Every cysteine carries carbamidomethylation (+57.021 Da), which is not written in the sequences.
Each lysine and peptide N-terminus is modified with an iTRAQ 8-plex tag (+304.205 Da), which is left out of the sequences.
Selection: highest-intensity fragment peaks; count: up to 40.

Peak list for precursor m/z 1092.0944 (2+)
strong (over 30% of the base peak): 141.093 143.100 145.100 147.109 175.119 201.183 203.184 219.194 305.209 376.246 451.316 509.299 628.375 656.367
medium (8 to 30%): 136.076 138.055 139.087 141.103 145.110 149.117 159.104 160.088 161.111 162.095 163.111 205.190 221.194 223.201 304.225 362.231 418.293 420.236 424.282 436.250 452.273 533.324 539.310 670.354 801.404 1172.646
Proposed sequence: AYFN(+0.98)GQSFIASIQK (35%)
Measured neutral mass: 2182.174 Da
Peak identities:
ion	m/z
y1	451.316
b1	376.246
b2	539.310
b4	801.404
imm(Y)	136.076

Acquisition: This sample is of Homo sapiens origin. enzyme=trypsin. Tandem mass spectra were obtained on Q Exactive.